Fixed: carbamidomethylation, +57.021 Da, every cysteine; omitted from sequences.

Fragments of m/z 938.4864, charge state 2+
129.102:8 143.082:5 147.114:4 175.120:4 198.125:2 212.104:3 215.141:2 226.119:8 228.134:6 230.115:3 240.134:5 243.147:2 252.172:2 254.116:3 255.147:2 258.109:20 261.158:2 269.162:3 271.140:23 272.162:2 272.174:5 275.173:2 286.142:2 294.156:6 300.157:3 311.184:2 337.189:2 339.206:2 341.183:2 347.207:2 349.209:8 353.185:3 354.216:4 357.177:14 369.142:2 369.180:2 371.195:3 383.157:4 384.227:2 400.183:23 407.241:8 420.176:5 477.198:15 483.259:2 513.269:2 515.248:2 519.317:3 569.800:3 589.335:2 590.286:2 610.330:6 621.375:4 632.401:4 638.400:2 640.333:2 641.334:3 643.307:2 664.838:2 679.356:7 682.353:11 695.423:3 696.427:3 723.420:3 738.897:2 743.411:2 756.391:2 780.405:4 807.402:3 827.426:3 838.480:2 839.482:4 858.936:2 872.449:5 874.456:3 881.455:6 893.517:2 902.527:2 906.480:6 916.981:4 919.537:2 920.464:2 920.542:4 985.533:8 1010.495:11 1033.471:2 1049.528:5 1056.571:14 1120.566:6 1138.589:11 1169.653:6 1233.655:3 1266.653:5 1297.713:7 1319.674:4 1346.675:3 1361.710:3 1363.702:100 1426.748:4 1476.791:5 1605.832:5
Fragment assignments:
mz,ion
175.12,y1 +R
272.17,y2 +P
679.36,y5 +PFY
780.41,y6 +T
881.46,y7 +T
1010.50,y8 +E
1138.59,y9 +K
569.80,y9 2+
1266.65,y10 +Q
1363.70,y11 +P
682.35,y11 2+
1476.79,y12 +I
738.90,y12 2+
1605.83,y13 +E
143.08,b1 +(carb)-V
271.14,b2 +Q
400.18,b3 +E
513.27,b4 +I
255.15,y2-NH3
1346.68,y11-NH3
858.94,y14-NH3 2+
254.12,b2-NH3
383.16,b3-NH3
243.15,a2
198.13,int(PQ-CO)
226.12,int(PQ)
230.12,int(QE-CO)
258.11,int(QE)
300.16,int(TTP)
339.21,int(IPQ)
353.19,int(QEI-H2O)
354.22,int(PQK)
371.20,int(QEI)
483.26,int(PQKE)
Peptide matches:
  (carb)-VQEIPQKETTPFYPR (0.99)
Elemental formula: C85H130N22O26
Theoretical neutral mass: 1874.9527 Da
Precursor mass error: +3.0 ppm
From protein: GDP-mannose 4,6 dehydratase (GMDS, O60547)
Position in protein: 162-176
Residues whose order the peaks leave open: P11-Y13

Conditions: The sample comes from Homo sapiens. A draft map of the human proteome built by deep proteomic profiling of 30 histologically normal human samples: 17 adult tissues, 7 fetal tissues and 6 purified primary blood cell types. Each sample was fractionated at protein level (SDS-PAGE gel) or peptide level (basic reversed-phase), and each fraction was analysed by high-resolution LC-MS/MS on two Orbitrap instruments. Sample details: clinical group: histologically normal; time: adult; material: natural killer cells; extract: basic reversed-phase peptide fractionation; method: basic reversed-phase fractionation, LTQ Orbitrap Elite; fraction: 14. Enzyme: trypsin. Fragmentation was carried out by HCD.